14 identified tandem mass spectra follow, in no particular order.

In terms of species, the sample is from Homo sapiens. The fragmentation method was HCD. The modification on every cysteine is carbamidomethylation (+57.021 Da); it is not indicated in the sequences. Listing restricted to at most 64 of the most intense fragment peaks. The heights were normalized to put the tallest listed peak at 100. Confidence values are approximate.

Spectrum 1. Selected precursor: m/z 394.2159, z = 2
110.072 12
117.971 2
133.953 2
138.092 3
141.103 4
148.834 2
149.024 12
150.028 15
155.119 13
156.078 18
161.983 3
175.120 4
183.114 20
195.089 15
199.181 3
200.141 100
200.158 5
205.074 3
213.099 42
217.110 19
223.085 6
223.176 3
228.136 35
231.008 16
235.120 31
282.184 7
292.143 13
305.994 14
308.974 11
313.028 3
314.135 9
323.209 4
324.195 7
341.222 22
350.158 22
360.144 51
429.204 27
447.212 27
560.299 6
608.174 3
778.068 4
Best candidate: NLIPHGH, almost certain
Chemical formula: C35H54N12O9; Share of listed intensity explained: 62%; Cleavages seen: 5 of 6; Protein: Ras-specific guanine nucleotide-releasing factor RalGPS2 (RALGPS2, Q86X27); Order not fixed by the main ion series: N1-L2
Peaks accounted for:
200.141: a2
213.099: y2
228.136: b2
235.120: PH internal
447.212: y4
429.204: y4-H2O
350.158: y3
341.222: b3
156.078: y1
195.089: y2-H2O
292.143: PHG internal
110.072: immonium H
324.195: b3-NH3
560.299: y5
323.209: b3-H2O

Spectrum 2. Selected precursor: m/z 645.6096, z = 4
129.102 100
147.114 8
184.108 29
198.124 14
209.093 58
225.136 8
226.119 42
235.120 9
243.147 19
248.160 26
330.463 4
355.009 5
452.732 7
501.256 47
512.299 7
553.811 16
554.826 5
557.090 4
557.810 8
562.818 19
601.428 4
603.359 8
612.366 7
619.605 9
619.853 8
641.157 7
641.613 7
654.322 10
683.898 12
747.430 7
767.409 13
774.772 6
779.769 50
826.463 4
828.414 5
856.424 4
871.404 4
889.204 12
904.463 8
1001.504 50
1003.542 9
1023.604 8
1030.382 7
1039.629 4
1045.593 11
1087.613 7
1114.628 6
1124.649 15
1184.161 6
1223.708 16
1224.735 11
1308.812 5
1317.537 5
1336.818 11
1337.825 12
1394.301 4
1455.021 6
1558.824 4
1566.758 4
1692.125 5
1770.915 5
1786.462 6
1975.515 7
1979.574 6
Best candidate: NKPSLIRDLLDTVLPHLYNETK, highly likely
Chemical formula: C116H191N31O35; Share of listed intensity explained: 49%; Cleavages seen: 11 of 21; Protein: Cullin-associated NEDD8-dissociated protein 1 (CAND1, Q86VP6); Order not fixed by the main ion series: N1-K2, S4-R7, D8-T12, Y18-E20
Peaks accounted for:
129.102: y1-H2O
1001.504: y8
779.769: y20 3+
501.256: y8 2+
226.119: b2-NH3
248.160: y2
243.147: b2
767.409: y6
683.898: b12 2+
654.322: y5
557.810: y9 2+
147.114: y1
904.463: y7
225.136: b2-H2O
452.732: y7 2+
747.430: y19 3+
1770.915: y15

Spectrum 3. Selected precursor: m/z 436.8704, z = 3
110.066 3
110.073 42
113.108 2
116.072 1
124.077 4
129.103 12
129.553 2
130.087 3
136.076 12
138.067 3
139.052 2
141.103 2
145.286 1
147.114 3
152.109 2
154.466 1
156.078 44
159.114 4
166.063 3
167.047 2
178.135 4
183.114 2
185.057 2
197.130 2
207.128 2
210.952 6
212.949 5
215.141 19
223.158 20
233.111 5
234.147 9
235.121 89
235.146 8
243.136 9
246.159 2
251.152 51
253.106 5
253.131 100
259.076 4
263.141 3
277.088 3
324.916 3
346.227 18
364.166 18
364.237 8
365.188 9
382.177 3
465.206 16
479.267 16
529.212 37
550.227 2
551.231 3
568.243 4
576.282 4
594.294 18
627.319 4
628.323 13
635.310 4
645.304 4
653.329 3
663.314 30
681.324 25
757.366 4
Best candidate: HLLDDSVM[Oxidation]EPH, almost certain
Chemical formula: C55H85N15O20S; Share of listed intensity explained: 72%; Cleavages seen: 9 of 10; Protein: Ras-specific guanine nucleotide-releasing factor RalGPS2 (RALGPS2, Q86X27); Order not fixed by the main ion series: H1-L2
Peaks accounted for:
253.131: y2
235.121: y2-H2O
251.152: b2
156.078: y1
110.073: immonium H
529.212: y4
663.314: b6-H2O
681.324: b6
223.158: a2
346.227: b3-H2O
594.294: b5
364.166: y3-H2O
479.267: b4
364.237: b3
576.282: b5-H2O
259.076: M[Oxidation]E-H2O internal
653.329: a6
138.067: y1-H2O
382.177: y3
277.088: M[Oxidation]E internal

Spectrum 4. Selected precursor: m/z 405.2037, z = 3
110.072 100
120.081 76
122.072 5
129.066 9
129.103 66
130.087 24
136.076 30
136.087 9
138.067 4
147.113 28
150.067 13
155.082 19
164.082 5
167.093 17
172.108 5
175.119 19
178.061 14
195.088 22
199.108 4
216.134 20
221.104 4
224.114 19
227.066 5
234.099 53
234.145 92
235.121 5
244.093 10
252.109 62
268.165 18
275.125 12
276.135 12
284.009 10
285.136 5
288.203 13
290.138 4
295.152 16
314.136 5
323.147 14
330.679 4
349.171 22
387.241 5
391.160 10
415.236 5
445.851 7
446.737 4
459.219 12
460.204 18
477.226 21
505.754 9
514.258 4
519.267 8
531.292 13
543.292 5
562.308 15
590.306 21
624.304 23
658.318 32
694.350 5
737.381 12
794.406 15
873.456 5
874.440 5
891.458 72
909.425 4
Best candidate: AGGHPGLFQDSK, almost certain
Chemical formula: C53H80N16O17; Share of listed intensity explained: 76%; Cleavages seen: 9 of 11; Protein: Aryl hydrocarbon receptor (AHR, P35869); Order not fixed by the main ion series: A1-G2, G3-H4
Peaks accounted for:
110.072: immonium H
234.145: y2
120.081: immonium F
891.458: y8
129.103: y1-H2O
252.109: GGH internal
658.318: PGLFQD internal
147.113: y1
130.087: y1-NH3
624.304: y5
195.088: GH internal
349.171: y3
590.306: b7
477.226: b6
216.134: y2-H2O
155.082: PG internal
460.204: y4-NH3
268.165: PGL internal
167.093: GH-CO internal
295.152: a4
794.406: y7
562.308: a7
323.147: b4
459.219: y4-H2O
737.381: b8
276.135: FQ internal
391.160: FQD internal
244.093: QD internal
505.754: y9-H2O 2+
129.066: b2
235.121: HP internal
543.292: PGLFQ internal
873.456: y8-H2O
874.440: y8-NH3
415.236: PGLF internal

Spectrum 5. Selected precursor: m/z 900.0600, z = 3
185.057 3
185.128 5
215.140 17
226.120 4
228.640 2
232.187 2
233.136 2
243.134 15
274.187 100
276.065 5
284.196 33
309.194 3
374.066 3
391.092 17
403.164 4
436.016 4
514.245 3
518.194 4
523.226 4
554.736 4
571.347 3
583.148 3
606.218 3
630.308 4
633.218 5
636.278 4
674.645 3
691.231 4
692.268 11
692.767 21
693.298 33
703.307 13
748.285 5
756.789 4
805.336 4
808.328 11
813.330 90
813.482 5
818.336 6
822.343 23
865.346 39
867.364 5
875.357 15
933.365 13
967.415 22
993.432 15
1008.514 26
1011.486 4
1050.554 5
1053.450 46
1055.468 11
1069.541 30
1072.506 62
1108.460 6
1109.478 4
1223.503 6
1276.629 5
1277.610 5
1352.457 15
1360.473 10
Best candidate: [Acetyl]-FSVEGPSQAKIECDDKGDGSCDVR, highly likely
Chemical formula: C109H172N32O44S2; Share of listed intensity explained: 42%; Cleavages seen: 11 of 23; Protein: Filamin-A (FLNA, P21333); Order not fixed by the main ion series: F1-K10, S20-D22, V23-R24
Peaks accounted for:
274.187: y2
813.330: y14 2+
865.346: y8
693.298: y6
391.092: CDD internal
993.432: y9
692.268: y12 2+
808.328: y7
1108.460: y10
1223.503: y11
403.164: IEC internal
518.194: IECD internal
756.789: y13 2+
554.736: y10 2+
636.278: y5

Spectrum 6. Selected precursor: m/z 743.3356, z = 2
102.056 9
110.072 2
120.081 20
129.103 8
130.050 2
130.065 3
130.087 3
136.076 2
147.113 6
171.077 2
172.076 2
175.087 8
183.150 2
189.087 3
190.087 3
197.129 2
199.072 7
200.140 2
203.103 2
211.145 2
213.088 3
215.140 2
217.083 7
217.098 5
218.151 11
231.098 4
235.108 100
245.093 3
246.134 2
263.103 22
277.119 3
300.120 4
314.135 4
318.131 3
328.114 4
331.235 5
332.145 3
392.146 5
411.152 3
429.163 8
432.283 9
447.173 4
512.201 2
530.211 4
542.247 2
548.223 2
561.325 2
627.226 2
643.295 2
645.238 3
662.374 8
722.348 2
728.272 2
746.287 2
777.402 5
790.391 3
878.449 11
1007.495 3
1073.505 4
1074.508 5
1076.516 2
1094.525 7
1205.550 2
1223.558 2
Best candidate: DFESETDTETIAK, almost certain
Chemical formula: C62H96N14O28; Share of listed intensity explained: 77%; Cleavages seen: 11 of 12; Protein: Glutamine--fructose-6-phosphate aminotransferase [isomerizing] 1 (GFPT1, Q06210); Order not fixed by the main ion series: D1-F2
Peaks accounted for:
235.108: a2
263.103: b2
120.081: immonium F
218.151: y2
878.449: y8
432.283: y4
102.056: immonium E
662.374: y6
129.103: y1-H2O
1094.525: y10
199.072: ES-H2O internal
217.083: ES internal
147.113: y1
392.146: b3
331.235: y3
777.402: y7
447.173: ESET internal
300.120: SET-H2O internal
231.098: ET internal
314.135: TET-H2O internal
189.087: ES-CO internal
130.087: y1-NH3
318.131: SET internal
277.119: FE internal
332.145: TET internal
1007.495: y9
213.088: ET-H2O internal
245.093: b2-H2O
561.325: y5
1076.516: y10-H2O
200.140: y2-H2O
197.129: TI-H2O internal
203.103: ET-CO internal
1223.558: y11
215.140: TI internal
1205.550: y11-H2O

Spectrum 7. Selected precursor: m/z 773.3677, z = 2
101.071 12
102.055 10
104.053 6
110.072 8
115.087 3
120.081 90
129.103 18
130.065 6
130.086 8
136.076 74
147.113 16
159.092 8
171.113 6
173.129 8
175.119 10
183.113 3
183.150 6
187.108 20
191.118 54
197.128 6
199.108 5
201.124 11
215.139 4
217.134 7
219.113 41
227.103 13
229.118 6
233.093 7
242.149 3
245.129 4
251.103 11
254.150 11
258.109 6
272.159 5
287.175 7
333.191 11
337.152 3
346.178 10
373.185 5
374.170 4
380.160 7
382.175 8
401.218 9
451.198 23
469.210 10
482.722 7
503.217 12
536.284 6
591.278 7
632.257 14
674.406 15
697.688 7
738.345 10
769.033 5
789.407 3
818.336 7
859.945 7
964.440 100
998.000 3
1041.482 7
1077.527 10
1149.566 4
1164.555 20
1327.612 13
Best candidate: AFYSLPEFEEWK, almost certain
Chemical formula: C76H100N14O21; Share of listed intensity explained: 72%; Cleavages seen: 8 of 11; Protein: DNA topoisomerase 2-alpha (TOP2A, P11388); Order not fixed by the main ion series: A1-F2, P6-E7
Peaks accounted for:
964.440: y7
120.081: immonium F
136.076: immonium Y
191.118: a2
219.113: b2
451.198: b4-H2O
1164.555: y9
129.103: y1-H2O
147.113: y1
632.257: PEFEE internal
227.103: PE internal
1327.612: y10
251.103: YS internal
201.124: SL internal
333.191: y2
102.055: immonium E
1077.527: y8
738.345: y5
469.210: b4
130.086: y1-NH3
159.092: immonium W
173.129: SL-CO internal
382.175: b3
818.336: PEFEEW internal
482.722: y7 2+
233.093: YS-H2O internal
591.278: y4
199.108: PE-CO internal
374.170: PEF internal
183.113: SL-H2O internal

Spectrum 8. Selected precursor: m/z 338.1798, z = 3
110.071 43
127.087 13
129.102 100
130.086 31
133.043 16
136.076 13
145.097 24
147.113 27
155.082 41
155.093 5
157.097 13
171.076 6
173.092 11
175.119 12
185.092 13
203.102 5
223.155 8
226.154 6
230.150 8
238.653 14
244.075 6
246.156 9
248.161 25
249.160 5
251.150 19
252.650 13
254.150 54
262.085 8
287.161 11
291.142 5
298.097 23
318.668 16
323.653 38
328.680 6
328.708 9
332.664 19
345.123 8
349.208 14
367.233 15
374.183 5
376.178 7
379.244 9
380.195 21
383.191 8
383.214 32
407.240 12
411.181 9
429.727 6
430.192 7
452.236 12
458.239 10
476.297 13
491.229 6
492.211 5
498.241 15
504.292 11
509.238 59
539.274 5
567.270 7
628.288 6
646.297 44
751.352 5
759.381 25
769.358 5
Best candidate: PGVLHCTTK, almost certain
Chemical formula: C43H73N13O13S; Share of listed intensity explained: 76%; Cleavages seen: 8 of 8; Protein: 2',3'-cyclic-nucleotide 3'-phosphodiesterase (CNP, P09543); Order not fixed by the main ion series: none
Peaks accounted for:
129.102: y1-H2O
509.238: y4
254.150: b3
646.297: y5
110.071: immonium H
155.082: b2
323.653: y5 2+
130.086: y1-NH3
147.113: y1
759.381: y6
248.161: y2
298.097: HC internal
380.195: y6 2+
251.150: LH internal
332.664: b6 2+
133.043: immonium C(cam)
367.233: b4
349.208: y3
157.097: GV internal
185.092: TT-H2O internal
127.087: a2
252.650: b5 2+
476.297: a5
407.240: GVLH internal
504.292: b5
458.239: y8 2+
411.181: LHC internal
262.085: CT internal
230.150: y2-H2O
223.155: LH-CO internal
383.191: b7 2+
491.229: y4-H2O
628.288: y5-H2O
226.154: a3
244.075: CT-H2O internal
429.727: y7 2+
492.211: y4-NH3
374.183: b7-H2O 2+
203.102: TT internal

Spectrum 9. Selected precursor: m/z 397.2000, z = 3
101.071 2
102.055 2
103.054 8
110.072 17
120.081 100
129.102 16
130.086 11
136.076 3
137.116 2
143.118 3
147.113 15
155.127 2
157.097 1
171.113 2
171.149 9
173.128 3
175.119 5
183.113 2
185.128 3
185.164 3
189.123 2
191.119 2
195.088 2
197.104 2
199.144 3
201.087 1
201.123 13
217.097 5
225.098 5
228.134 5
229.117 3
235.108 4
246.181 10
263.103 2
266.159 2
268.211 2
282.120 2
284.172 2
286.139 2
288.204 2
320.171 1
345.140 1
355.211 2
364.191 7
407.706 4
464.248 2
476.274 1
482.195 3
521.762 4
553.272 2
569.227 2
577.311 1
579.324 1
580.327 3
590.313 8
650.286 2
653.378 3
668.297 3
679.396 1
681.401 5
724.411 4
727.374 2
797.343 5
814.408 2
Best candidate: FDLSHGSAQ[Deamidated]VK, almost certain
Chemical formula: C52H80N14O18; Share of listed intensity explained: 68%; Cleavages seen: 7 of 10; Protein: Hemoglobin subunit alpha (HBA1, P69905); Order not fixed by the main ion series: G6-Q9
Peaks accounted for:
120.081: immonium F
110.072: immonium H
129.102: y1-H2O
147.113: y1
201.123: LS internal
130.086: y1-NH3
246.181: y2
590.313: y6
364.191: y7 2+
225.098: SH internal
407.706: y8 2+
235.108: a2
521.762: y10 2+
229.117: DL internal
173.128: LS-CO internal
263.103: b2
814.408: y8
727.374: y7
183.113: LS-H2O internal
195.088: HG internal
197.104: SH-CO internal
282.120: SHG internal
464.248: y9 2+
201.087: AQ[Deamidated] internal
345.140: GSAQ[Deamidated] internal

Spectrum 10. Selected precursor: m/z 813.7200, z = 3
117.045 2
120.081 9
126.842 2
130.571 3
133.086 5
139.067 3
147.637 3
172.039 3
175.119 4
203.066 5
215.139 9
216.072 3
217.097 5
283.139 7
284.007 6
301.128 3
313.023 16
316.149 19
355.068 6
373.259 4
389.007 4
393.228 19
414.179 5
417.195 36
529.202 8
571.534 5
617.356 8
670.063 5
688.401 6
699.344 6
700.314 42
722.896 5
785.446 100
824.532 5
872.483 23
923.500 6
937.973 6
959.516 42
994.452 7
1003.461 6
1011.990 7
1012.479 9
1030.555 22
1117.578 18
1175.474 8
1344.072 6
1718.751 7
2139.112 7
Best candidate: SDITPNAMDTEFSASSPASLLER, highly likely
Chemical formula: C102H163N27O40S; Share of listed intensity explained: 66%; Cleavages seen: 13 of 22; Protein: Integrator complex subunit 6 (INTS6, Q9UL03); Order not fixed by the main ion series: S1-D2, P5-A7, M8-E11, S19-E22
Peaks accounted for:
785.446: y7
959.516: y9
417.195: b4
872.483: y8
1030.555: y10
316.149: b3
393.228: y7 2+
1117.578: y11
120.081: immonium F
215.139: IT internal
617.356: y5
1175.474: b11
283.139: PNA internal
1011.990: y19 2+
699.344: b7
688.401: y6
1003.461: y19-NH3 2+
414.179: PNAM internal
203.066: b2
175.119: y1

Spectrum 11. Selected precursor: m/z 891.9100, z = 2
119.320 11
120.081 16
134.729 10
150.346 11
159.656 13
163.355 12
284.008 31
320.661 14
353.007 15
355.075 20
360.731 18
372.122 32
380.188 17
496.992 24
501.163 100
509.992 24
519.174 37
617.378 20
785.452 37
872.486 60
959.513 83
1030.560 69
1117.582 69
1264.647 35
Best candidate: [Acetyl]-MDTEFSASSPASLLER, highly likely
Chemical formula: C75H119N19O29S; Share of listed intensity explained: 69%; Cleavages seen: 6 of 15; Protein: Integrator complex subunit 6 (INTS6, Q9UL03); Order not fixed by the main ion series: M1-E4, P10-R16
Peaks accounted for:
501.163: b4-H2O
959.513: y9
1030.560: y10
1117.582: y11
872.486: y8
785.452: y7
519.174: b4
1264.647: y12
372.122: b3-H2O
120.081: immonium F

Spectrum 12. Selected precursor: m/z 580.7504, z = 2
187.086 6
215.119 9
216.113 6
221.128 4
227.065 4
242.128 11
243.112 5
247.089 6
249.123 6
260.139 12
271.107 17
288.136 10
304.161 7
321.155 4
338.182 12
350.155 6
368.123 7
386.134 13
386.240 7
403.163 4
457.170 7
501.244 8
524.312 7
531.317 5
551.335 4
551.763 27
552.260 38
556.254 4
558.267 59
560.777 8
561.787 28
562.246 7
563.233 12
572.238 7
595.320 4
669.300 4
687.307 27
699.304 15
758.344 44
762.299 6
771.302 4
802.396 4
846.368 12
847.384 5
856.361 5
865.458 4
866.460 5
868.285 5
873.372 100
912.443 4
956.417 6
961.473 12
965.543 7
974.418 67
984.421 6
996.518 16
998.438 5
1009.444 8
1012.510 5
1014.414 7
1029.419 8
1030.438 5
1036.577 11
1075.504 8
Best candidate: WTDAEGYYR, almost certain
Chemical formula: C53H69N13O17; Share of listed intensity explained: 46%; Cleavages seen: 7 of 8; Protein: Serine/threonine-protein kinase PRP4 homolog (PRP4K, Q13523); Order not fixed by the main ion series: Y8-R9
Peaks accounted for:
873.372: y7
974.418: y8
558.267: y4
758.344: y6
687.307: y5
260.139: a2
338.182: y2
288.136: b2
501.244: y3
572.238: precursor-NH3 2+
956.417: y8-H2O
669.300: y5-H2O
321.155: y2-NH3
403.163: b3

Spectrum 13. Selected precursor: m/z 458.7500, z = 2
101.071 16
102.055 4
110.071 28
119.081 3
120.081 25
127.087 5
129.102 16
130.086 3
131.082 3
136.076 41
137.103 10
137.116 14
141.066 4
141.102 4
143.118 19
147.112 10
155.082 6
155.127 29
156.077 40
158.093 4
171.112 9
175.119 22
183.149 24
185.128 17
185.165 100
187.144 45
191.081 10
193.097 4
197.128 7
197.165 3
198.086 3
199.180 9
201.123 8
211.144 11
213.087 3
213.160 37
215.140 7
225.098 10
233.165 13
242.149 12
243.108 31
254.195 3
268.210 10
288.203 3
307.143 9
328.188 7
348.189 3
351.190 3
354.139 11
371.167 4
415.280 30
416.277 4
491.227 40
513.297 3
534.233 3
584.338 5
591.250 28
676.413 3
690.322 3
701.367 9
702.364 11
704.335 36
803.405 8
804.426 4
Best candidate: IVIGYQSH, almost certain
Chemical formula: C42H65N11O12; Share of listed intensity explained: 46%; Cleavages seen: 7 of 7; Protein: Eukaryotic translation initiation factor 4E (EIF4E, P06730); Order not fixed by the main ion series: none
Peaks accounted for:
185.165: a2
136.076: immonium Y
156.077: y1
213.160: b2
704.335: y6
243.108: y2
110.071: immonium H
591.250: y5
143.118: IG-CO internal
101.071: immonium Q
354.139: y3-NH3
225.098: y2-H2O
171.112: IG internal
803.405: y7
371.167: y3
534.233: y4

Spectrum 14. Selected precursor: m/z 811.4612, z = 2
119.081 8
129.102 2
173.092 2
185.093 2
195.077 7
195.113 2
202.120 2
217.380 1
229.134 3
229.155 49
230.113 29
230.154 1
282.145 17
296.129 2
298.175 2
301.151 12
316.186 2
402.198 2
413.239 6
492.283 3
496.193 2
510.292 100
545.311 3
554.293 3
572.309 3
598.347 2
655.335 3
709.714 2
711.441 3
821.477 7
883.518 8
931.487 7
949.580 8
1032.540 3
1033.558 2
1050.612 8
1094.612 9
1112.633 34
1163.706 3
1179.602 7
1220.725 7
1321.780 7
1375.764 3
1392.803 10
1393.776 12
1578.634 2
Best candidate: TQATGLTKPTLPPSPL, almost certain
Chemical formula: C73H124N18O23; Share of listed intensity explained: 84%; Cleavages seen: 11 of 15; Protein: Rho GTPase-activating protein 8 (ARHGAP8, P85298); Order not fixed by the main ion series: T1-Q2, P9-L11, P15-L16
Peaks accounted for:
510.292: y5
229.155: y2
1112.633: b11
230.113: b2
282.145: PPS internal
301.151: b3
1393.776: b14
1392.803: y14
1094.612: b11-H2O
1050.612: y10
949.580: y9
1220.725: y12
1321.780: y13
821.477: y8
413.239: y4
572.309: b6
554.293: b6-H2O
655.335: b7-H2O
492.283: y5-H2O
1375.764: b14-H2O
1163.706: y11
195.113: PP internal
402.198: b4
185.093: PS internal
316.186: y3
298.175: y3-H2O
173.092: AT internal
202.120: a2